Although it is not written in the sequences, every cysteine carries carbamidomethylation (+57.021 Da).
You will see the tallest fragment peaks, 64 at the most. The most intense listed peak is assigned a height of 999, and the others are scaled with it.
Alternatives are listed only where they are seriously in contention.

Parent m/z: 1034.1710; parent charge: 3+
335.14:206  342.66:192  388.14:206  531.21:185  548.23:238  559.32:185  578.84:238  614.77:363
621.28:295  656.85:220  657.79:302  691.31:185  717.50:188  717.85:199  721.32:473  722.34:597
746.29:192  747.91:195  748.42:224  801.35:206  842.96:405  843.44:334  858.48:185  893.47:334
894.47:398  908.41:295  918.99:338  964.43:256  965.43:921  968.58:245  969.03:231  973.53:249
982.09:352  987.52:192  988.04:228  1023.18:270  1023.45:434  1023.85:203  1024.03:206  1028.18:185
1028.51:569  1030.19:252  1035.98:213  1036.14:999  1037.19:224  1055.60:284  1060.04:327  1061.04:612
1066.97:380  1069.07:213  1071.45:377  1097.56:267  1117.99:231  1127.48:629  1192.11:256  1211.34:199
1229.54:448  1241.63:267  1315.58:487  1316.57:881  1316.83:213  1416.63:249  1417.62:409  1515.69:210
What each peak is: y_6+ (721.32); y_8+ (964.43); y_9+ (1127.48); y_10++ (614.77); y_11+ (1315.58); y_12+ (1416.63); y_13+ (1515.69); y_17++ (1023.45); y_18++ (1066.97); b_9+ (968.58); b_10+ (1055.60); b_12++ (656.85); b_15++ (842.96); b_16++ (893.47); b_18++ (987.52); b_20++ (1097.56); b_19-H2O++ (1060.04); parent-H2O+++ (1028.18); parent-NH3+++ (1028.51)
Assignment: VVVSNRLVTSPCCIVTSTYGWTANMER, 90%
Molecular formula: C132H214N38O42S3
Calculated monoisotopic mass: 3099.4940 Da
Explained intensity: 32%
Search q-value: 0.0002
Precursor neutral mass: 3099.491 Da

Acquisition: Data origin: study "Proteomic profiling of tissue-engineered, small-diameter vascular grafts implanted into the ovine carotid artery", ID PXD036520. This one is from Ovis aries. Proteolytic enzyme: trypsin. The mass spectrometer used for acquisition was timsTOF Pro.